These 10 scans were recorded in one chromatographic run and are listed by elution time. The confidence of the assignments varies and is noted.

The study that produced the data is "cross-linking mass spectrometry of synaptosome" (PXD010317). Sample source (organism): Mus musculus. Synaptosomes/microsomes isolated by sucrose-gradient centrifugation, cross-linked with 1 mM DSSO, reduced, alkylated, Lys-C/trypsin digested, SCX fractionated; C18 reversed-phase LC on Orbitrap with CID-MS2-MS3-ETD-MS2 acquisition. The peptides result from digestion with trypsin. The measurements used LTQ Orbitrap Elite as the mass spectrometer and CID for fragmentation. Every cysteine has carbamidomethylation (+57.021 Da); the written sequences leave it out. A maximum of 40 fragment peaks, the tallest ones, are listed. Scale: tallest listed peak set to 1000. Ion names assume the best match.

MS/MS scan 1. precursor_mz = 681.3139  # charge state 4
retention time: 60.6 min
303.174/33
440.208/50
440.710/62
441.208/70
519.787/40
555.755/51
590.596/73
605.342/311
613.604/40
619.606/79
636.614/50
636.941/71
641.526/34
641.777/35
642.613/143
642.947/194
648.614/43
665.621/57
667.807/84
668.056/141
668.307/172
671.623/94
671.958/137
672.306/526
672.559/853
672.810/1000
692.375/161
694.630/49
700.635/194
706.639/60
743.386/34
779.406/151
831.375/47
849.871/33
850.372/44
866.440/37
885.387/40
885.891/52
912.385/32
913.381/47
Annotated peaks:
y5: 605.342
y5 2+: 303.174
y6: 692.375
y7: 779.406
y8: 866.440
b18 2+: 849.871
b19 2+: 885.387
b19 3+: 590.596
b20 3+: 619.606
b21 3+: 648.614
b23 3+: 706.639
b18 2+ 13C: 850.372
b19 2+ 13C: 885.891
Top candidate: ELGHCGGEAHGPGPSSPAASSSSPYLGR [60%]

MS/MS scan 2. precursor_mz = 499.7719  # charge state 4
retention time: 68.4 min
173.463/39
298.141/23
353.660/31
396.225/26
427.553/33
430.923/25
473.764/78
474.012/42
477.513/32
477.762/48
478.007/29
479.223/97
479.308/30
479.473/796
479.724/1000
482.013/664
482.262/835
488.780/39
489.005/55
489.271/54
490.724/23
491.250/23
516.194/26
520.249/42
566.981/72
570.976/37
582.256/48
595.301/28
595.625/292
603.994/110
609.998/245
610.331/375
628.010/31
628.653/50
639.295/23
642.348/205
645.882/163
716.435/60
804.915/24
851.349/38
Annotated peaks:
y6: 716.435
y11 2+: 645.882
y11 3+: 430.923
y15 3+: 566.981
y16 3+: 609.998
y17 3+: 642.348
y17 4+: 482.013
b3: 298.141
b7 2+: 353.660
b10 2+: 520.249
b12 3+: 427.553
b15 2+: 804.915
y17 4+ 13C: 482.262
y16 3+ 13C: 610.331
Top candidate: APEAEAHPVHIQSQLLQK [90%]
Mods: none; Mass error: +2.4 ppm

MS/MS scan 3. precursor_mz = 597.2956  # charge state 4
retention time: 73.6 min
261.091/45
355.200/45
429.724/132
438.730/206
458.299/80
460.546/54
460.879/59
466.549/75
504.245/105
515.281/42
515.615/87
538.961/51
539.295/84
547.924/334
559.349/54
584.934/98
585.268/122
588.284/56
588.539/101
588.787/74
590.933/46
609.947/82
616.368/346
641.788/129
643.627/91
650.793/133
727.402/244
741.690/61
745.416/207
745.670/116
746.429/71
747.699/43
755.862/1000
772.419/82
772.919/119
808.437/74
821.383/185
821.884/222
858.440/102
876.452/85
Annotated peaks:
y4: 458.299
y5: 559.349
y6: 616.368
y7: 745.416
y8: 876.452
y8 2+: 438.730
b12 2+: 650.793
b13 3+: 466.549
b14 2+: 755.862
b14 3+: 504.245
b15 2+: 821.383
b15 3+: 547.924
b16 3+: 590.933
b17 3+: 609.947
b18 3+: 643.627
y7-H2O: 727.402
y8-H2O: 858.440
y8-H2O 2+: 429.724
b12-H2O 2+: 641.788
internal ME: 261.091
b15 2+ 13C: 821.884
Top candidate: KLNDSDHQSSTSPLMEGTPTIK [90%]
Mods: none; Mass error: +2.1 ppm

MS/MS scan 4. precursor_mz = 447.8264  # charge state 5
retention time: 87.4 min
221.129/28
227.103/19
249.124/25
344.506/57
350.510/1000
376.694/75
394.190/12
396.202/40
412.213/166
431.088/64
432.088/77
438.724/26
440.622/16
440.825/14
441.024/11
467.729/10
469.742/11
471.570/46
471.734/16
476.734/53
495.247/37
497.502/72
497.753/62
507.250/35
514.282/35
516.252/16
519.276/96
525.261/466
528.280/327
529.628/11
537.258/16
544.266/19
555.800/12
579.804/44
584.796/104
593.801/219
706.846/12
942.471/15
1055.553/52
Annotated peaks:
y7 2+: 376.694
y8 2+: 412.213
y9 2+: 476.734
y10 2+: 525.261
y10 3+: 350.510
y11 3+: 394.190
b2: 249.124
b9: 942.471
b9 2+: 471.734
b10: 1055.553
b10 2+: 528.280
b11 2+: 593.801
b13 2+: 706.846
y9-H2O 2+: 467.729
y10-H2O 2+: 516.252
b10-H2O 2+: 519.276
b11-H2O 2+: 584.796
a2: 221.129
internal PE: 227.103
Top candidate: TFTGEHVVALMPEAGSPQHAR [90%]
Mods: none; Mass error: +2.4 ppm

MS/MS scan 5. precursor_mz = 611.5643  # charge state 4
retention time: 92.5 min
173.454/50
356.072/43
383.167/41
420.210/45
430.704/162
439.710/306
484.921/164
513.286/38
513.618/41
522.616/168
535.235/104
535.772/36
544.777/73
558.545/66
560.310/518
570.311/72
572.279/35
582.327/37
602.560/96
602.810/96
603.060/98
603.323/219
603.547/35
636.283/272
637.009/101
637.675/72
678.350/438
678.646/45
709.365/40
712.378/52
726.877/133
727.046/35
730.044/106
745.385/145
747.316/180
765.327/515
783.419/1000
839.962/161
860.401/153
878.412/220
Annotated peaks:
y4: 420.210
y5: 535.235
y6: 636.283
y7: 765.327
y7 2+: 383.167
y8: 878.412
y8 2+: 439.710
y10 2+: 544.777
b10 2+: 570.311
b12 2+: 678.350
b13 2+: 726.877
b13 3+: 484.921
b14 2+: 783.419
b14 3+: 522.616
b15 2+: 839.962
b15 3+: 560.310
b16 3+: 603.323
b17 3+: 637.009
y7-H2O: 747.316
y8-H2O: 860.401
y8-H2O 2+: 430.704
y10-H2O 2+: 535.772
Top candidate: RLLVDDDRGVSEPLLETDTGDK [90%]
Mods: none; Mass error: +1.8 ppm

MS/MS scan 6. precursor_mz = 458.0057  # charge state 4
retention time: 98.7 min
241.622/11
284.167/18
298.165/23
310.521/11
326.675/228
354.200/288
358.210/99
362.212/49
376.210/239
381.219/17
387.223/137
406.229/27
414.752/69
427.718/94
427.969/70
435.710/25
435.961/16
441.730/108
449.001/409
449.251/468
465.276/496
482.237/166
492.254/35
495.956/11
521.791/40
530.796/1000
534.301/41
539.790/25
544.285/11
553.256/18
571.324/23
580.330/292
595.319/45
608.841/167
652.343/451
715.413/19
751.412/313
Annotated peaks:
y6: 715.413
y6 2+: 358.210
y7 2+: 414.752
y8 2+: 465.276
y8 3+: 310.521
y9 2+: 530.796
y9 3+: 354.200
y10 2+: 580.330
y10 3+: 387.223
y11 2+: 608.841
y11 3+: 406.229
y13 3+: 495.956
y14 3+: 534.301
y9-H2O 2+: 521.791
y10-H2O 2+: 571.324
b4-H2O: 482.237
b4-H2O 2+: 241.622
b5-H2O: 595.319
b5-H2O 2+: 298.165
b6-H2O: 652.343
b6-H2O 2+: 326.675
b7-H2O: 751.412
b7-H2O 2+: 376.210
b8-H2O 2+: 441.730
b9-H2O 2+: 492.254
Top candidate: EVDRLGVMTLPSDLRK [99%]
Mods: none; Mass error: +3.3 ppm

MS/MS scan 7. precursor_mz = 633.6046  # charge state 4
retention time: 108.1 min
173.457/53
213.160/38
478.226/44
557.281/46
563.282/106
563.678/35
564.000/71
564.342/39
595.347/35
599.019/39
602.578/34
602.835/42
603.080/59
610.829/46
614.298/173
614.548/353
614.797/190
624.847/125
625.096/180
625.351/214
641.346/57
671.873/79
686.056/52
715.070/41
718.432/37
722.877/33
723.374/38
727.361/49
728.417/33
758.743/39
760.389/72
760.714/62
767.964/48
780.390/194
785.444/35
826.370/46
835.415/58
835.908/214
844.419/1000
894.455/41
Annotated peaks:
y11 2+: 671.873
y12 2+: 728.417
y13 2+: 785.444
b11 2+: 595.347
Top candidate: LQAHLVAQTNLLRNQAEEELIK [60%]

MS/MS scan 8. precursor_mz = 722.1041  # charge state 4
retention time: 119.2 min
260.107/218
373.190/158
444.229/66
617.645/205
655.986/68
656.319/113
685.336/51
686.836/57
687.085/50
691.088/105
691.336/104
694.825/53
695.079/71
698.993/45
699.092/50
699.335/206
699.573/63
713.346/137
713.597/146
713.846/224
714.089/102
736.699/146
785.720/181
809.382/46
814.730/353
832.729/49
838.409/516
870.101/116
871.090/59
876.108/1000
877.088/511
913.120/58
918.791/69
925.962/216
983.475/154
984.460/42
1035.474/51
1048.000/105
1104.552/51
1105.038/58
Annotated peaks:
y15 2+: 925.962
y15 3+: 617.645
y16 2+: 983.475
y16 3+: 655.986
y17 2+: 1048.000
y18 2+: 1104.552
y18 3+: 736.699
y19 3+: 785.720
y20 3+: 814.730
y21 3+: 838.409
y22 3+: 876.108
y23 3+: 918.791
b2: 260.107
b3: 373.190
b4: 444.229
b9: 1035.474
y16 3+ 13C: 656.319
Top candidate: MQLASFLEDPQYQDQHSLHTEVIR [90%]
Mods: none; Mass error: +2.0 ppm

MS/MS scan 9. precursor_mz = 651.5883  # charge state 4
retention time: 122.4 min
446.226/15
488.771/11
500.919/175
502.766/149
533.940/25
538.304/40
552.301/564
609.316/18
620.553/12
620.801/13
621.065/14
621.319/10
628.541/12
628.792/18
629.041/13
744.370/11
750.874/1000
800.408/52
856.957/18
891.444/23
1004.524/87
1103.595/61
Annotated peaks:
y9 2+: 609.316
y12 2+: 750.874
y12 3+: 500.919
y13 2+: 800.408
y13 3+: 533.940
y14 2+: 856.957
b6: 744.370
b7: 891.444
b7 2+: 446.226
b8: 1004.524
b8 2+: 502.766
b9: 1103.595
b9 2+: 552.301
Top candidate: DRIMEVFLVPADPQCRPIQYR [90%]
Mods: only the fixed ones; Mass error: +3.6 ppm

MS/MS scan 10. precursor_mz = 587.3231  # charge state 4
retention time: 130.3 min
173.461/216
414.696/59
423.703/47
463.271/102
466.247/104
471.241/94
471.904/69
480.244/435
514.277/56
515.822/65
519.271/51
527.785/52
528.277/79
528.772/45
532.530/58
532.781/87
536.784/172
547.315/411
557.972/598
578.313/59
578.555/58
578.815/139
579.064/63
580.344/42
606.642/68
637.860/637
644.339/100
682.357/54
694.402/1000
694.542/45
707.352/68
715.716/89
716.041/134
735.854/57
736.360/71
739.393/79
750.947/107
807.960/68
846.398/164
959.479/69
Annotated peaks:
y9 2+: 515.822
y10 2+: 580.344
y11 2+: 637.860
y12 2+: 694.402
y12 3+: 463.271
y13 2+: 750.947
y14 2+: 807.960
b9: 846.398
b9 2+: 423.703
b10: 959.479
b10 2+: 480.244
b11 2+: 536.784
b9-H2O 2+: 414.696
b10-H2O 2+: 471.241
b11-H2O 2+: 527.785
b11-NH3 2+: 528.277
Top candidate: KGSISDGSNILDEVTFPARVLK [90%]
Mods: none; Mass error: +1.8 ppm